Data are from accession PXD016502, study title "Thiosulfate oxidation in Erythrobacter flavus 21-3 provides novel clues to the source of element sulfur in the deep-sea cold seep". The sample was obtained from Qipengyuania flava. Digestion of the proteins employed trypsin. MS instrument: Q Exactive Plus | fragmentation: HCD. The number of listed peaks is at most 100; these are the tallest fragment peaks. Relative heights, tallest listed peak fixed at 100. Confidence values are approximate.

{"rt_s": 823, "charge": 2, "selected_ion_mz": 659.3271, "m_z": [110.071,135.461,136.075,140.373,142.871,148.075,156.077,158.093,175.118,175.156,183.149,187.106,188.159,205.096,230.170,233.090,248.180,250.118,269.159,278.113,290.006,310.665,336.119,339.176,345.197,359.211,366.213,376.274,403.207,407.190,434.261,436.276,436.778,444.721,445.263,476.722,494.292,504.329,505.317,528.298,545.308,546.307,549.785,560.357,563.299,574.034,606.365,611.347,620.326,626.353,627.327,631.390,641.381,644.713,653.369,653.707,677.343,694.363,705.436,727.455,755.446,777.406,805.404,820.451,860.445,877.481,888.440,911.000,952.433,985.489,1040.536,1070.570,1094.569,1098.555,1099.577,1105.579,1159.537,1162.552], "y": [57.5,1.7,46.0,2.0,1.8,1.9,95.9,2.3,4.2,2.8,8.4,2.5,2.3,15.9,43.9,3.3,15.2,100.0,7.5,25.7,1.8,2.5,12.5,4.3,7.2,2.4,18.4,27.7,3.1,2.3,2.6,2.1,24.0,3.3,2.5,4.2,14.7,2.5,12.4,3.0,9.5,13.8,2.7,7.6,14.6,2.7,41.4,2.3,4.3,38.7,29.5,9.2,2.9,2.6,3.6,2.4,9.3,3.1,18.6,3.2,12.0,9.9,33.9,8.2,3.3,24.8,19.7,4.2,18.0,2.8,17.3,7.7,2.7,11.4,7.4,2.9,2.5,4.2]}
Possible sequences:
1) [TMT6plex]-GFEGGQM[Oxidation]PLH: 0.99
Monoisotopic mass: 1316.6386 Da | Precursor error: +0.8 ppm | Cleavages seen: 8 of 9 | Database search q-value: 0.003 | Measured neutral mass: 1316.640 Da | Cleavage: one end was not made by the enzyme | Order taken from the database: G1-F2
What each peak is:
m/z 156.08: y1
m/z 269.16: y2
m/z 366.21: y3
m/z 434.26: b2
m/z 563.30: b3
m/z 620.33: b4
m/z 677.34: b5
m/z 805.40: b6
m/z 952.43: b7
m/z 888.44: b7-CH4SO
m/z 985.49: b8-CH4SO
m/z 777.41: a6
m/z 627.33: parent-CH4SO(2+)
m/z 110.07: imm(H)
m/z 230.17: tag ion